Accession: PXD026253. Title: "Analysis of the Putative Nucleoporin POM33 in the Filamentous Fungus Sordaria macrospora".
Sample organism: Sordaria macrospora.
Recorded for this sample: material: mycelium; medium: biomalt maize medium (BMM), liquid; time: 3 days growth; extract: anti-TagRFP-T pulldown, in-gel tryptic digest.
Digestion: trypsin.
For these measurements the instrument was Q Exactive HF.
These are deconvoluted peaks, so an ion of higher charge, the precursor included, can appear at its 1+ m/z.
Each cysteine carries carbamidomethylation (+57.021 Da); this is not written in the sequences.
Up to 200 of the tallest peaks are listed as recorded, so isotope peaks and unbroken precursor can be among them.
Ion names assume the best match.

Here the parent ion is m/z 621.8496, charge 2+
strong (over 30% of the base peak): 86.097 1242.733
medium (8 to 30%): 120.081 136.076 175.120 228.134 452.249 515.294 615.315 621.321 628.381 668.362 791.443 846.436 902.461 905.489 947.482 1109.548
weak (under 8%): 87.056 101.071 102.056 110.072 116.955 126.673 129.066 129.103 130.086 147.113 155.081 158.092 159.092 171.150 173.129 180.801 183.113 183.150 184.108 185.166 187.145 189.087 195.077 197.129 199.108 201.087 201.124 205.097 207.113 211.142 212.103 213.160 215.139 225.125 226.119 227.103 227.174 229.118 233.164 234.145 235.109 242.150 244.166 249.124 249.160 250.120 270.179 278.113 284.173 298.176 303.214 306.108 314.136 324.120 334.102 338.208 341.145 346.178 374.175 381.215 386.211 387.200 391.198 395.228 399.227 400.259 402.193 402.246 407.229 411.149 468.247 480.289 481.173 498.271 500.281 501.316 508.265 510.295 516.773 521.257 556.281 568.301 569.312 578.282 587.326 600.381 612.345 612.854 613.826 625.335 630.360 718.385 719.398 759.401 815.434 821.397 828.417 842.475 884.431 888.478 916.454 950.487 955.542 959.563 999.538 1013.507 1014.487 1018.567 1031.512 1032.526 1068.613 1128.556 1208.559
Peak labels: 86.10 is imm(L/I), 87.06 is imm(N), 101.07 is imm(Q), 129.10 is y1-H2O, 130.09 is y1-NH3, 136.08 is imm(Y), 147.11 is y1, 197.13 is a2, 207.11 is b2-H2O, 225.13 is b2, 303.21 is y2, 338.21 is b3, 391.20 is internal INY, 452.25 is b4, 498.27 is y4-NH3, 515.29 is y4, 615.32 is b5, 628.38 is y5, 791.44 is y6, 905.49 is y7, 1018.57 is y8
Best candidate: [Gln->pyro-Glu]-QIINYLPDRK
ID confidence: 0.90
Modified residues: cyclisation to pyroglutamate on the N-terminus; Molecular formula: C57H91N15O16; Calculated mass: 1241.6768 Da; Matched intensity: 30%; Observed mass: 1241.685 Da; Stretches of unproven order: Q1-I2, P7-D8